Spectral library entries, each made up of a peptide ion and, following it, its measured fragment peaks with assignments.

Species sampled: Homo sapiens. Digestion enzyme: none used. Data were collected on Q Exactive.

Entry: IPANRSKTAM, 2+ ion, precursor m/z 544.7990
129.102(5)
150.058(2) [y1]
173.092(1) [int TA]
183.149(3) [a2]
199.107(2)
211.144(2) [b2]
221.096(2) [y2]
478.744(1)
486.758(1)
527.282(1)
535.283(2)
603.326(1)
654.368(5) [int PANRSK]
729.406(1)
732.367(3)
744.451(4)
755.419(5)
761.438(2)
767.453(5) [b7]
807.415(3) [y7]
808.445(3)
826.454(15)
844.463(3)
861.409(14)
868.507(4) [b8]
876.457(4)
878.451(12) [y8]
911.539(2) [a9]
929.480(3)
939.537(5) [b9]
942.553(3)
953.430(1)
957.485(9)
957.533(1)
960.473(9)
973.522(13)
975.505(100) [y9]
1025.631(5)
1043.566(3)
1054.531(1)
1070.545(12)
1088.581(90)
Reliability: secure, 99%

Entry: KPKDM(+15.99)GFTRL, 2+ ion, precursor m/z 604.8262
129.102(4)
226.155(6) [b2]
460.254(1)
469.276(2) [b4]
497.706(2)
563.824(3)
593.339(1) [y5]
597.315(2)
676.375(3) [y6-CH4SO]
740.375(4) [y6]
791.404(4) [y7-CH4SO]
855.398(5) [y7]
897.356(1)
919.503(3) [y8-CH4SO]
950.341(1)
960.375(1)
967.462(2)
983.497(11) [y8]
1016.545(12) [y9-CH4SO]
1017.564(3)
1031.562(4)
1077.543(2) [b9]
1080.549(30) [y9]
1095.559(11)
1127.623(8)
1128.446(2)
1144.646(48)
1173.609(2)
1190.633(14)
1208.644(100) [precursor]
1655.699(2)
Reliability: secure, 99%

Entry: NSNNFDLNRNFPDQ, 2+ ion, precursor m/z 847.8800
120.078(4)
130.050(4) [y1-NH3]
147.076(18) [y1]
174.087(4) [a2]
185.092(3) [int PD-CO]
202.082(14) [b2]
213.087(16) [int PD]
229.093(3) [int NN]
262.102(16) [y2]
299.098(4) [b3-NH3]
316.125(5) [b3]
341.145(7) [y3-H2O]
342.128(3) [y3-NH3]
359.156(87) [y3]
413.141(6) [b4-NH3]
430.168(7) [b4]
506.224(11) [y4]
515.184(3)
532.211(4)
543.183(3)
560.208(6) [b5-NH3]
577.236(9) [b5]
675.237(3) [b6-NH3]
692.266(3) [b6]
744.340(5)
760.368(3)
776.369(12) [y6]
788.323(3) [b7-NH3]
857.434(3)
873.391(6) [y7-NH3]
890.411(33) [y7]
972.451(9)
986.469(3) [y8-NH3]
987.456(3)
1003.495(31) [y8]
1058.468(5) [b9-NH3]
1075.493(9) [b9]
1101.495(10) [y9-NH3]
1118.519(72) [y9]
1135.527(8)
1144.516(2)
1161.534(4) [a10]
1172.511(9) [b10-NH3]
1173.491(3)
1189.532(25) [b10]
1205.547(3)
1222.561(5)
1233.551(8)
1248.573(6) [y10-NH3]
1265.590(37) [y10]
1274.573(6)
1291.579(21)
1302.554(11)
1308.607(74) [a11]
1319.576(36) [b11-NH3]
1336.601(100) [b11]
1362.611(8) [y11-NH3]
1379.634(30) [y11]
1476.661(5) [y12-NH3]
1493.671(11) [y12]
1531.660(3) [b13-NH3]
1548.707(5)
1591.685(4)
1592.669(4)
Reliability: secure, 99%